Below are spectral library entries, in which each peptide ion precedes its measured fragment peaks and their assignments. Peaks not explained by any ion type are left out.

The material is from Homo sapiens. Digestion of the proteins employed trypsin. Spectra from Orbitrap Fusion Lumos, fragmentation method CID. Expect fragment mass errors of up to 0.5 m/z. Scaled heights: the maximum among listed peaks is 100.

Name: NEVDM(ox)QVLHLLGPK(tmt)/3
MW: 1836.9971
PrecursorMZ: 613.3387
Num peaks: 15
244.18 4 b2
376.35 17 y1
447.36 5 y6^2+
473.30 25 y2
530.38 43 y3
541.76 7 b9^2+
589.45 100 b10-H2O^2+
598.42 20 b10^2+
605.07 5 b5
643.50 3 y4
654.89 15 b11^2+
683.51 26 b12^2+
731.96 5 b13^2+
748.60 18 y11^2+
798.14 30 y12^2+
Reliability: 99%

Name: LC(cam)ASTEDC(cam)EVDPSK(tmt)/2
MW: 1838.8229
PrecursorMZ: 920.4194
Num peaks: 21
376.24 9 y1
560.43 100 y3
675.45 69 y4
774.59 16 y5
775.54 6 y5 isotope
783.84 7 y12^2+
903.59 22 y6
911.56 10 precursor-H2O^2+
1063.59 9 y7
1066.37 9 b9
1137.60 5 a10
1147.52 11 b10-H2O
1165.58 21 b10
1178.75 23 y8
1262.56 11 b11-H2O
1280.61 58 b11
1307.74 14 y9
1408.73 9 y10
1464.73 7 b13
1495.66 5 y11
1566.76 6 y12
Reliability: 99%